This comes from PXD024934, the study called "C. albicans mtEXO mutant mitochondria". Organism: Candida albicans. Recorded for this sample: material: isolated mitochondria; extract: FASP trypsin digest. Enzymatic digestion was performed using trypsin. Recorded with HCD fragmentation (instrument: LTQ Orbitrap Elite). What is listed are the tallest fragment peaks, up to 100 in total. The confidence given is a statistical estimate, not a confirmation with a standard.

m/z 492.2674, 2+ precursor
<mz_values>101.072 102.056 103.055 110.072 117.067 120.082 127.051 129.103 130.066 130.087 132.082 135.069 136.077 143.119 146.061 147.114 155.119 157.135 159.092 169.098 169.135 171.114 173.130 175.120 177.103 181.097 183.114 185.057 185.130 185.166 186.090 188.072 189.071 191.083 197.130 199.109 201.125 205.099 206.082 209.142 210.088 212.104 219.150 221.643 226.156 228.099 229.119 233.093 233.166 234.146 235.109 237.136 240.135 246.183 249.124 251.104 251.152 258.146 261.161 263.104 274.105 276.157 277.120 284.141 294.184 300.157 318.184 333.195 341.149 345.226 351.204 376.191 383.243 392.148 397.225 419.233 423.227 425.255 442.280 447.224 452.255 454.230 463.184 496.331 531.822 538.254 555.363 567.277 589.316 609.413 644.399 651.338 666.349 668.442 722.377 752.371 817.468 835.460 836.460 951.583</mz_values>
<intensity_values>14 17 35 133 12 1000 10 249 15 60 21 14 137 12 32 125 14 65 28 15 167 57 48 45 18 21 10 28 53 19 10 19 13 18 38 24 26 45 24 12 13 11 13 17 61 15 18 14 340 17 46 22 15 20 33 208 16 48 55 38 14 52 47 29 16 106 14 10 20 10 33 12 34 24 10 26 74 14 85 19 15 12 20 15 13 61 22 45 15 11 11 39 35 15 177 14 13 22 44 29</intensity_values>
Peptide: FGLVSEGFK (high, 90%)
Explained intensity: 35% | Cleavages seen: 7 of 8 | Taxon: Candida albicans | Precursor neutral mass: 982.520 Da | Cleavage: one end was not made by the enzyme | Order taken from the database: S5-E6
Fragment assignments: 102.056 = imm(E), 120.082 = imm(F), 129.103 = y1-18, 130.087 = y1-17, 147.114 = y1, 177.103 = a2, 205.099 = b2, 274.105 = internal-SEG, 284.141 = y5^2, 294.184 = y2, 318.184 = b3, 333.195 = y3-18, 351.204 = y3, 567.277 = y5, 666.349 = y6, 836.460 = y8
Another precursor seems to contribute: FIAIDFEK (2+), giving 261.161 = b2, 276.157 = y2, 423.227 = y3, 538.254 = y4, 651.338 = y5, 722.377 = y6, 835.460 = y7